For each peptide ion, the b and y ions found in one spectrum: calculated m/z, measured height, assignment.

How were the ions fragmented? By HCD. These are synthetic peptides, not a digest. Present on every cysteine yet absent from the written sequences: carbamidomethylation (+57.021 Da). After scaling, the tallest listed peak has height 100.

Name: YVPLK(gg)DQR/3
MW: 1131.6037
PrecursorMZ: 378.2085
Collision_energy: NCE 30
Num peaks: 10
175.119 11 y1
263.139 15 b2
303.178 100 y2
330.675 2 y4^2
387.217 5 y5^2
418.204 19 y3
435.743 55 y6^2
660.342 55 y4
773.426 48 y5
870.479 1 y6

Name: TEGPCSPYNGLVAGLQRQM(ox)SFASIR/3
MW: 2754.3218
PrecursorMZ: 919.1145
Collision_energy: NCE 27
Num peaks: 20
175.119 7 y1
231.098 13 b2
288.119 9 b3
545.202 5 b5
620.317 5 y10^2
632.234 9 b6
705.370 11 y12^2
740.888 13 y13^2
790.422 15 y14^2
846.964 3 y15^2
875.475 21 y16^2
932.497 10 y17^2
1014.028 7 y18^2
1062.555 100 y19^2
1106.071 37 y20^2
1111.568 3 y9
1186.086 9 y21^2
1234.612 4 y22^2
1263.123 11 y23^2
1409.732 2 y12

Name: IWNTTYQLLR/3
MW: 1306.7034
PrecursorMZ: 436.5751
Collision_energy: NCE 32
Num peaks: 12
175.119 61 y1
201.147 2 y3^2
265.176 1 y4^2
288.203 51 y2
300.171 23 b2
346.708 2 y5^2
401.287 100 y3
414.214 5 b3
515.261 3 b4
529.346 89 y4
692.409 32 y5
793.457 5 y6

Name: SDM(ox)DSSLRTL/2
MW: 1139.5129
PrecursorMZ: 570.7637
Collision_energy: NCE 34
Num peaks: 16
132.102 4 y1
203.066 22 b2
233.150 12 y2
350.102 21 b3
389.251 32 y3
454.693 2 b8^2
465.129 8 b4
469.734 7 y8^2
502.335 27 y4
552.161 2 b5
589.367 68 y5
676.399 93 y6
791.426 100 y7
908.378 3 b8
938.461 14 y8
1053.488 2 y9

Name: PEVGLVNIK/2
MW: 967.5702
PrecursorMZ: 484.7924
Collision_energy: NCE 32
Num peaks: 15
147.113 17 y1
227.103 100 b2
260.197 9 y2
326.171 14 b3
374.240 24 y3
383.193 4 b4
473.308 15 y4
496.277 9 b5
586.392 6 y5
595.345 5 b6
643.414 46 y6
709.388 6 b7
742.482 61 y7
822.472 1 b8
871.525 33 y8

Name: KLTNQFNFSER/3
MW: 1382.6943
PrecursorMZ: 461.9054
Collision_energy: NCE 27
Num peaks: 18
175.119 14 y1
229.142 3 b4^2
242.186 10 b2
269.635 7 y4^2
293.171 8 b5^2
304.162 17 y2
343.234 9 b3
391.194 57 y3
400.190 2 y6^2
457.277 11 b4
497.261 3 b8^2
521.241 4 y8^2
538.262 78 y4
585.336 52 b5
652.305 100 y5
732.404 11 b6
799.373 18 y6
846.447 10 b7

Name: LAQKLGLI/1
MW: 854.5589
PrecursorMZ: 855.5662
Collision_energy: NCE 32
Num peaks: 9
185.128 26 b2
313.187 70 b3
441.282 44 b4
543.386 43 y5
554.366 100 b5
611.388 62 b6
671.445 11 y6
724.472 60 b7
742.482 7 y7

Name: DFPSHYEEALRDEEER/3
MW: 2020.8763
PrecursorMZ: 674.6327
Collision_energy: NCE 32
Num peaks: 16
175.119 15 y1
263.103 11 b2
304.162 29 y2
360.155 2 b3
433.204 5 y3
509.252 12 y8^2
562.247 9 y4
573.773 11 y9^2
638.294 22 y10^2
677.274 5 y5
719.826 66 y11^2
788.355 38 y12^2
831.871 58 y13^2
833.375 5 y6
859.868 2 b14^2
880.398 100 y14^2

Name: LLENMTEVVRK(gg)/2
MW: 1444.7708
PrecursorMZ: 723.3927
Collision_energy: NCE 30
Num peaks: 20
227.175 45 b2
261.156 7 y1
356.218 9 b3
417.257 25 y2
470.261 8 b4
488.766 2 y7^2
516.325 24 y3
545.787 3 y8^2
601.301 16 b5
610.309 8 y9^2
615.394 30 y4
666.851 7 y10^2
702.349 2 b6
744.436 40 y5
845.484 100 y6
976.524 35 y7
1090.567 54 y8
1185.630 6 b10
1219.610 52 y9
1332.694 4 y10

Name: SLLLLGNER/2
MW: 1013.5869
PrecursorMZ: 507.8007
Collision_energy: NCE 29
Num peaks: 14
175.119 4 y1
201.123 59 b2
294.659 2 y5^2
304.162 1 y2
314.207 56 b3
351.201 2 y6^2
407.743 5 y7^2
418.204 5 y3
427.292 18 b4
475.226 77 y4
540.376 2 b5
588.310 100 y5
701.394 73 y6
814.478 52 y7

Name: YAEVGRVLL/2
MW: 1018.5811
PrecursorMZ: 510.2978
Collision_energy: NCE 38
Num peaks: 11
132.102 66 y1
235.108 27 b2
245.186 18 y2
388.208 82 b7^2
444.751 26 b8^2
557.377 27 y5
656.445 33 y6
775.410 100 b7
785.488 57 y7
856.525 40 y8
888.494 11 b8

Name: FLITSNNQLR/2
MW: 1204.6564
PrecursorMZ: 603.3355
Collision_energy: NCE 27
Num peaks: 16
175.119 5 y1
261.160 71 b2
288.203 4 y2
366.193 1 y6^2
374.244 7 b3
416.262 2 y3
416.717 4 y7^2
473.259 10 y8^2
475.292 4 b4
529.801 1 y9^2
530.305 6 y4
644.347 11 y5
731.379 41 y6
832.427 100 y7
945.511 77 y8
1058.595 4 y9